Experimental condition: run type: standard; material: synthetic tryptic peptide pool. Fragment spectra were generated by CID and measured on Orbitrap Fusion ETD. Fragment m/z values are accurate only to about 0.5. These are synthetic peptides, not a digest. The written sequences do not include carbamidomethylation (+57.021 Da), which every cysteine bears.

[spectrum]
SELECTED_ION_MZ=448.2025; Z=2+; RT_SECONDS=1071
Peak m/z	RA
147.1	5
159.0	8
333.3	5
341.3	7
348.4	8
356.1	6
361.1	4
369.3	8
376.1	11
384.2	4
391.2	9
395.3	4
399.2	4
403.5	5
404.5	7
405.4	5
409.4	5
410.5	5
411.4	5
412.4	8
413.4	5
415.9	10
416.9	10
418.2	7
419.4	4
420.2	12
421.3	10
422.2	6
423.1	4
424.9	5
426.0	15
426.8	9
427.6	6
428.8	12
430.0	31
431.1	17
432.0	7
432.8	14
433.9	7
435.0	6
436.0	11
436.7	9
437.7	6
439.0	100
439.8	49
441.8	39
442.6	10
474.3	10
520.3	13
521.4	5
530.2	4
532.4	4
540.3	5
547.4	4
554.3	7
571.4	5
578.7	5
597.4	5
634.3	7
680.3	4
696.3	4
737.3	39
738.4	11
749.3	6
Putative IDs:
#1 SAGCPFEK [99%]
Mods: only the fixed ones | Formula: C38H58N10O13S | Theoretical neutral mass: 894.3906 Da | Error: -0.1 ppm | Backbone bonds with an ion: 4 of 7 | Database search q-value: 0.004 | Measured neutral mass: 894.390 Da | Cleavage: one end was not made by the enzyme | Residues whose order the peaks leave open: S1-A2, P5-E7
Matched peaks: y1 147.1, b2 159.0, y6^2 369.3, b4 376.1, p-H2O^2 439.0, y4 520.3, y4 iso1 521.4, y5 680.3, y6 737.3, y6 iso1 738.4, b7 749.3